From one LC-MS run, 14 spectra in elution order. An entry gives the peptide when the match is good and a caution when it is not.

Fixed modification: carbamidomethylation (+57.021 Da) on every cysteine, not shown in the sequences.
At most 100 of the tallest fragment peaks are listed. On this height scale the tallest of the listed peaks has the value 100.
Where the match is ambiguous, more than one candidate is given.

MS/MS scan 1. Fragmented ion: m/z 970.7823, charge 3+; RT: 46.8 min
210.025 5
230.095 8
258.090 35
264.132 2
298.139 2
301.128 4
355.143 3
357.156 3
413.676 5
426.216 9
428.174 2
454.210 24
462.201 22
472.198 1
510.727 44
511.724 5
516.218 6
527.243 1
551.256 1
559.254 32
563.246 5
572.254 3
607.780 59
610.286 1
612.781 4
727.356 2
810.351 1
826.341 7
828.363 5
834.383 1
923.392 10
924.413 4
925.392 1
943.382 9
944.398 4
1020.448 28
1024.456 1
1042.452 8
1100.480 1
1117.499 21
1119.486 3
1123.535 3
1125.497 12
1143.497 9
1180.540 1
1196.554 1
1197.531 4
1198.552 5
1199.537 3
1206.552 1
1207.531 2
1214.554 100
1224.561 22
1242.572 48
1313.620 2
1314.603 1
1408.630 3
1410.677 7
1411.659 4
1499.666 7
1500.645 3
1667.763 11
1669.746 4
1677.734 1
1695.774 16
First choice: unknown
Measured neutral mass: 2909.325 Da

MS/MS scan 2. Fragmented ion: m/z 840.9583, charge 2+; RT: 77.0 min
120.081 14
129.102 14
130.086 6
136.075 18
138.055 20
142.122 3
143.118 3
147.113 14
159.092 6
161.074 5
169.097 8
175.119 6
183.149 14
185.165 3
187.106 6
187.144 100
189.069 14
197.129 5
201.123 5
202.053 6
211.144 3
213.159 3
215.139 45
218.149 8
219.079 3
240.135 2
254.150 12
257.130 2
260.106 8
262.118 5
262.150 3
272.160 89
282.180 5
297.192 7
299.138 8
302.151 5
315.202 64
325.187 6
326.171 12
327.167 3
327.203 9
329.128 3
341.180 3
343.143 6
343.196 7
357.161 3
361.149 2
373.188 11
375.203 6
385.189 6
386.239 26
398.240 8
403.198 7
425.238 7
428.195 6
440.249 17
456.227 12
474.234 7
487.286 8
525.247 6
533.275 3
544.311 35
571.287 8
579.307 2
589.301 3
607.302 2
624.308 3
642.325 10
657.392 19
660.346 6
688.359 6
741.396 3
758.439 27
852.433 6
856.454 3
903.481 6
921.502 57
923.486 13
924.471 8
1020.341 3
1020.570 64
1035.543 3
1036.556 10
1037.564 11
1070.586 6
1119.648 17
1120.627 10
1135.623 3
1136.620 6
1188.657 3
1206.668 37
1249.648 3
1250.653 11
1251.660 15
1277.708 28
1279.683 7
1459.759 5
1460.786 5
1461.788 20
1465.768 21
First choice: TLGMASVVYTLGTAPAK selected as M+1
ID confidence: secure, 99%
Measured neutral mass: 1679.902 Da (M+1 peak)
Peak labels: [(129.102, "y1-H2O+"), (130.086, "y1-NH3+"), (136.075, "Y immonium"), (147.113, "y1+"), (161.074, "internal-GM-CO"), (169.097, "internal-AP"), (187.106, "internal-SV"), (187.144, "a2+"), (189.069, "internal-GM"), (197.129, "b2-H2O+"), (201.123, "y2-NH3+"), (215.139, "b2+"), (218.149, "y2+"), (240.135, "internal-APA"), (254.150, "b3-H2O+"), (260.106, "internal-GMA"), (272.160, "b3+"), (297.192, "y3-H2O+"), (302.151, "internal-LGM"), (315.202, "y3+"), (327.167, "internal-GTAP"), (341.180, "internal-TAPA"), (343.196, "internal-LGTA"), (373.188, "internal-LGMA"), (375.203, "a4+"), (385.189, "b4-H2O+"), (386.239, "y4+"), (403.198, "b4+"), (456.227, "b5-H2O+"), (474.234, "b5+"), (487.286, "y5+"), (544.311, "y6+"), (642.325, "b7-H2O+"), (657.392, "y7+"), (741.396, "b8-H2O+"), (758.439, "y8+"), (921.502, "y9+"), (1020.570, "y10+"), (1119.648, "y11+"), (1188.657, "y12-H2O+"), (1206.668, "y12+"), (1277.708, "y13+"), (1465.768, "y15+")]

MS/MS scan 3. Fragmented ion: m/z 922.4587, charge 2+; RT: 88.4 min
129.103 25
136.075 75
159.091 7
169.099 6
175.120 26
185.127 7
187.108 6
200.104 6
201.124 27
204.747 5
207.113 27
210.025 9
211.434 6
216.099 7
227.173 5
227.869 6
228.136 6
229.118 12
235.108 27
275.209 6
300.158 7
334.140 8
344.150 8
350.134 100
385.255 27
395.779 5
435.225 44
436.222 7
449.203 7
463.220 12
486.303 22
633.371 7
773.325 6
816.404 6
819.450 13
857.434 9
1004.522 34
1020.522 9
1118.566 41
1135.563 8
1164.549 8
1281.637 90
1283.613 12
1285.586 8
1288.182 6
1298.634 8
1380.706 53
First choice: YADIVYNGQWFTPLR selected as M+1
ID confidence: secure, 99%
Measured neutral mass: 1842.903 Da (M+1 peak)
Peak labels: [(136.075, "Y immonium"), (159.091, "W immonium"), (175.120, "y1+"), (201.124, "internal-DI-CO"), (207.113, "a2+"), (229.118, "internal-DI"), (235.108, "b2+"), (300.158, "internal-ADI"), (350.134, "b3+"), (385.255, "y3+"), (435.225, "a4+"), (463.220, "b4+"), (486.303, "y4+"), (633.371, "y5+"), (819.450, "y6+"), (1004.522, "y8+"), (1118.566, "y9+"), (1281.637, "y10+"), (1380.706, "y11+")]

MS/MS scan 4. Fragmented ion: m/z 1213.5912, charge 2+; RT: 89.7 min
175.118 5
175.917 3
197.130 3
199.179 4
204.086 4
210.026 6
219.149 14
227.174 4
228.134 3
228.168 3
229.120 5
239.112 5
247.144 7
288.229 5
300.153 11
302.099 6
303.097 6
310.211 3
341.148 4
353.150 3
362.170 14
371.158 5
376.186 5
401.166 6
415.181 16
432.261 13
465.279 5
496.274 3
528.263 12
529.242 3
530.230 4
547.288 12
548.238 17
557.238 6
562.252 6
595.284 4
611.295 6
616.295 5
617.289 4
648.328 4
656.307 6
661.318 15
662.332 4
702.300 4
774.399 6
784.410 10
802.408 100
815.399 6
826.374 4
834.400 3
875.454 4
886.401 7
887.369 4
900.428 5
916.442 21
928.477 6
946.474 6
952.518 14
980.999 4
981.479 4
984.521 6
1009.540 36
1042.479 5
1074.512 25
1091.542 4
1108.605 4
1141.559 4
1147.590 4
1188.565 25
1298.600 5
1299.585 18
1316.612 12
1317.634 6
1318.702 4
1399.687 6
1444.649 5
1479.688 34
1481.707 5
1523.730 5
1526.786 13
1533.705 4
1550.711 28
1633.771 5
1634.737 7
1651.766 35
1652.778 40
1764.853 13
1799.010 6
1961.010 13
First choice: FVDADLLTAYQNGTNPGTDWVK selected as M+1
ID confidence: secure, 99%
Measured neutral mass: 2425.168 Da (M+1 peak)
Peak labels: [(199.179, "internal-LL-CO"), (219.149, "a2+"), (227.174, "internal-LL"), (228.168, "y2-H2O+"), (229.120, "internal-DL"), (247.144, "b2+"), (300.153, "internal-ADL"), (302.099, "internal-DAD"), (362.170, "b3+"), (371.158, "internal-PGTD"), (401.166, "internal-VDAD"), (415.181, "internal-DADL"), (432.261, "y3+"), (530.230, "b5-H2O+"), (547.288, "y4+"), (548.238, "b5+"), (557.238, "internal-PGTDW"), (648.328, "y5+"), (656.307, "internal-PGTDWV"), (661.318, "b6+"), (774.399, "b7+"), (784.410, "y7-H2O+"), (802.408, "y7+"), (826.374, "y15++"), (875.454, "b8+"), (916.442, "y8+"), (928.477, "b9-H2O+"), (946.474, "b9+"), (1074.512, "y10+"), (1091.542, "b10-H2O+"), (1188.565, "y11+"), (1298.600, "y12-H2O+"), (1299.585, "y12-NH3+"), (1316.612, "y12+"), (1479.688, "y13+"), (1533.705, "y14-NH3+"), (1550.711, "y14+"), (1633.771, "y15-H2O+"), (1634.737, "y15-NH3+"), (1651.766, "y15+"), (1652.778, "y15+ 13C"), (1764.853, "y16+")]

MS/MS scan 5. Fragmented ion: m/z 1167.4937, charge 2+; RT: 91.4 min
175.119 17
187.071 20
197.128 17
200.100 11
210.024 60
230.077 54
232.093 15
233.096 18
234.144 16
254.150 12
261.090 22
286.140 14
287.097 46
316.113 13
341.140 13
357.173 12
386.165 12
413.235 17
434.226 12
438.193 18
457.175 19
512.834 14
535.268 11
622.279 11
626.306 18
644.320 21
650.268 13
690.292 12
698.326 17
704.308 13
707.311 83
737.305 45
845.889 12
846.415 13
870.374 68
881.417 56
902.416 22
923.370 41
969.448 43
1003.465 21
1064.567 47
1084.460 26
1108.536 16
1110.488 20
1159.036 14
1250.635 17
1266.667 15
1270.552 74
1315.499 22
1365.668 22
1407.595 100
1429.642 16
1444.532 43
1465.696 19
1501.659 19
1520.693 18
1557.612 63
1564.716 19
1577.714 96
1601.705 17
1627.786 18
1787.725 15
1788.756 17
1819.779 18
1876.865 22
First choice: EMVDAGETATYELWSDDWSK selected as M+1
ID confidence: probable, 90%
Measured neutral mass: 2332.973 Da (M+1 peak)
Peak labels: [(233.096, "a2+"), (234.144, "y2+"), (261.090, "b2+"), (457.175, "b4-H2O+"), (650.268, "y5+"), (737.305, "y6+"), (1601.705, "y13+")]

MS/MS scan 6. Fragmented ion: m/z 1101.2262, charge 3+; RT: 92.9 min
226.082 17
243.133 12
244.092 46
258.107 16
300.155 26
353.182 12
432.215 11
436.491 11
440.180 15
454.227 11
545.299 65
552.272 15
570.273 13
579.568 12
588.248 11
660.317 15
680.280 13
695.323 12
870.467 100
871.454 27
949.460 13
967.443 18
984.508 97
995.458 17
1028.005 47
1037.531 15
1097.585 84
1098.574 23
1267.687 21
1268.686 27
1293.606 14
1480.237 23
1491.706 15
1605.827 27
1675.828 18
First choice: ENVNLQTLGFEHVSSSYQGIINPIDIAGER selected as M+1
ID confidence: uncertain, 55%
Measured neutral mass: 3300.657 Da (M+1 peak)
Peak labels: [(226.082, "b2-H2O+"), (244.092, "b2+"), (258.107, "internal-AGE"), (300.155, "internal-DIA"), (432.215, "y4+"), (440.180, "b4-NH3+"), (545.299, "y5+"), (552.272, "b5-H2O+"), (660.317, "y6+"), (870.467, "y8+"), (984.508, "y9+"), (1097.585, "y10+"), (1267.687, "y12+"), (1268.686, "y12+ 13C")]

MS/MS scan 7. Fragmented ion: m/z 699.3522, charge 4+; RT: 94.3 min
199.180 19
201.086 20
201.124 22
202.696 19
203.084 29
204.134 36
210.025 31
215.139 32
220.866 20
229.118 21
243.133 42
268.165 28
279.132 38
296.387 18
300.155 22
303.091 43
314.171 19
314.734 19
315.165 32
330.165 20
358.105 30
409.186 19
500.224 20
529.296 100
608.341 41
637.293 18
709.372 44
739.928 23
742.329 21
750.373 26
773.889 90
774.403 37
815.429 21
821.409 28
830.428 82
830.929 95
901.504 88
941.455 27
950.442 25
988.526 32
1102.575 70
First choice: ATIESTEDTSVIEAMLNSPFKPVEGK selected as M+1
ID confidence: probable, 90%
Measured neutral mass: 2793.380 Da (M+1 peak)
Peak labels: [(201.086, "internal-EA"), (203.084, "internal-AM"), (204.134, "y2+"), (229.118, "internal-VE"), (243.133, "internal-IE"), (268.165, "b3-H2O+"), (315.165, "y3-H2O+"), (330.165, "internal-IES"), (529.296, "y5+"), (608.341, "y11++"), (709.372, "y13++"), (773.889, "y14++"), (830.428, "y15++"), (830.929, "y15++ 13C"), (901.504, "y8+"), (988.526, "y9+"), (1102.575, "y10+")]

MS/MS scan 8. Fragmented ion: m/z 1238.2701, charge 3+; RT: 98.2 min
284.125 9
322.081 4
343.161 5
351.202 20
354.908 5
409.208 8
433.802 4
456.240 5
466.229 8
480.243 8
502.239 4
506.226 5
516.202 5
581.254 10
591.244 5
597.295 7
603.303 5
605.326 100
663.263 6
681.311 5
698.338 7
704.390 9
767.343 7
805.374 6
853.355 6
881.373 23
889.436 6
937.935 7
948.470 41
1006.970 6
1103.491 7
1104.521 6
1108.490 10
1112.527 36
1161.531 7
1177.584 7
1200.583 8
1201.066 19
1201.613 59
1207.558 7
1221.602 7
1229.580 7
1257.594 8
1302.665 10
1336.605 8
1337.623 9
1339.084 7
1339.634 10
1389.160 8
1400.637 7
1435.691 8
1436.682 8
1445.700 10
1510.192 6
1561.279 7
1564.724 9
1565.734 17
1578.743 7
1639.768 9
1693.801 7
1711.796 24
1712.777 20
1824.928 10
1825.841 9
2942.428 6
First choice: unknown
Measured neutral mass: 3711.788 Da

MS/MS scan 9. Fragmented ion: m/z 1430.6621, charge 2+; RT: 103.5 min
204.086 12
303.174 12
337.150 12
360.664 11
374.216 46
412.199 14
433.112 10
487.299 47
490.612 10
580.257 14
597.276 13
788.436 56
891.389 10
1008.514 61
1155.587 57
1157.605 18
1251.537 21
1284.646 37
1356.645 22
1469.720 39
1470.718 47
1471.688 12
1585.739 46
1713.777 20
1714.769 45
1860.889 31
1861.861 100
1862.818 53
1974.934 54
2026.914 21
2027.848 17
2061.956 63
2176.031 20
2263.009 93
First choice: GQGPAWSNSLFEDN(deam)AEFGYGMLLAQR selected as M+1
ID confidence: probable, 90%
Measured neutral mass: 2859.310 Da (M+1 peak)
Peak labels: [(303.174, "y2+"), (374.216, "y3+"), (412.199, "internal-GPAW"), (487.299, "y4+"), (580.257, "b6-NH3+"), (597.276, "b6+"), (788.436, "y7+"), (1008.514, "y9+"), (1155.587, "y10+"), (1284.646, "y11+"), (1470.718, "y13+"), (1585.739, "y14+"), (1714.769, "y15+"), (1861.861, "y16+"), (1974.934, "y17+"), (2061.956, "y18+"), (2176.031, "y19+"), (2263.009, "y20+")]

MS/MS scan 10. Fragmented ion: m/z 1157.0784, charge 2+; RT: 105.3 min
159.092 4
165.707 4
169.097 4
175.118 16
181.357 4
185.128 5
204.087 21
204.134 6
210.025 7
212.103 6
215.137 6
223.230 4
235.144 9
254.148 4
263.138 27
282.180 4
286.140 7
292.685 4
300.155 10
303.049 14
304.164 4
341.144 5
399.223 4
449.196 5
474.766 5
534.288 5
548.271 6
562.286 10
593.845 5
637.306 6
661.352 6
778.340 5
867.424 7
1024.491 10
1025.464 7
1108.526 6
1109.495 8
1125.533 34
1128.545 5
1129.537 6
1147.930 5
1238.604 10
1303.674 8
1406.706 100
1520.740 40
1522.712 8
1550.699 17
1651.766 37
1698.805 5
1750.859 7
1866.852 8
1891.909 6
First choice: YVLADVMNPAITSATQWFER selected as M+1
ID confidence: secure, 99%
Measured neutral mass: 2312.142 Da (M+1 peak)
Peak labels: [(159.092, "W immonium"), (169.097, "internal-PA"), (175.118, "y1+"), (185.128, "internal-LA"), (212.103, "internal-NP"), (215.137, "internal-IT"), (235.144, "a2+"), (263.138, "b2+"), (282.180, "internal-PAI"), (286.140, "internal-ADV"), (300.155, "internal-LAD"), (304.164, "y2+"), (399.223, "internal-VLAD"), (534.288, "a5+"), (562.286, "b5+"), (637.306, "y4+"), (661.352, "b6+"), (867.424, "y15-NH3++"), (1024.491, "y8+"), (1125.533, "y9+"), (1238.604, "y10+"), (1406.706, "y12+"), (1520.740, "y13+"), (1651.766, "y14+"), (1750.859, "y15+")]

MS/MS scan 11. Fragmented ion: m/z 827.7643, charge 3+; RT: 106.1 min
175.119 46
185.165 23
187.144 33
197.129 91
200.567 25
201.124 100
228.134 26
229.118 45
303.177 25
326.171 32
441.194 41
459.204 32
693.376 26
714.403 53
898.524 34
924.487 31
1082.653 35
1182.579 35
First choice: DIPVLTGDLLNFEEVWSNYKK selected as M+1
ID confidence: uncertain, 60%
Measured neutral mass: 2480.271 Da (M+1 peak)
Peak labels: [(201.124, "a2+"), (229.118, "b2+"), (326.171, "b3+"), (924.487, "b9+"), (1182.579, "y9+")]

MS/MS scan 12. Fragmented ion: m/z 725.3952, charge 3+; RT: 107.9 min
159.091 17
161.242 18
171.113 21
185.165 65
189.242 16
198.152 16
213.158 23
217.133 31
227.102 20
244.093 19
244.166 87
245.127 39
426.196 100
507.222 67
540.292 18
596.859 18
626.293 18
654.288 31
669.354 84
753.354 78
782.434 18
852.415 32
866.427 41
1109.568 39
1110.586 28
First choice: VIPFFDFVVPTELPNVDPK selected as M+1
ID confidence: probable, 90%
Measured neutral mass: 2173.164 Da (M+1 peak)
Peak labels: [(185.165, "a2+"), (213.158, "b2+"), (244.166, "y2+"), (426.196, "internal-PNVD"), (507.222, "internal-PFFD"), (654.288, "internal-PFFDF"), (669.354, "y6+"), (753.354, "internal-PFFDFV"), (782.434, "y7+"), (866.427, "b7+"), (1109.568, "y10+")]

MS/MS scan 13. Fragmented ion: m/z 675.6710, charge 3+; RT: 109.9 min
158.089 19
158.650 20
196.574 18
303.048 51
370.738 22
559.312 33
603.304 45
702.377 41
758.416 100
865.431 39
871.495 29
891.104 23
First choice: NM(ox)SLDDVVTYIAQVVAN(deam)R
ID confidence: uncertain, 55%
Measured neutral mass: 2023.991 Da
Peak labels: [(559.312, "y5+"), (758.416, "y7+"), (871.495, "y8+")]

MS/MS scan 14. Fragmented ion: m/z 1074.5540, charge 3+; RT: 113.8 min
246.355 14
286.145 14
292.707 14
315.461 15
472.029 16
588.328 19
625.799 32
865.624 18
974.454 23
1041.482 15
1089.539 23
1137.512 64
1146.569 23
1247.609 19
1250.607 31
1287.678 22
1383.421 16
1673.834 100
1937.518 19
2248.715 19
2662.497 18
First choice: NFIQQEVDYILLAPVTETGWDTVLQEAK selected as M+1
ID confidence: probable, 90%
Measured neutral mass: 3220.640 Da (M+1 peak)
Peak labels: [(588.328, "y5+"), (974.454, "b8+"), (1089.539, "y9+"), (1137.512, "b9+"), (1146.569, "y10+"), (1247.609, "y11+"), (1250.607, "b10+"), (1673.834, "y15+")]

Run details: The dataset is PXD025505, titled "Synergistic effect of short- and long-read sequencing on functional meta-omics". The study compares short-read, long-read and hybrid metagenomic assemblies for gene and protein prediction. For one human fecal sample from a healthy volunteer, metatranscriptomic and metaproteomic data were used to check the metagenome-based protein predictions. The single metaproteomic run is searched against the predicted protein databases. Recorded for this sample: organism: human gut metagenome; material: feces; clinical group: healthy; extract: protein fraction from sequential DNA/RNA/protein extraction, in-gel tryptic digest. The digestion used trypsin. Mass spectrometer: Q Exactive HF.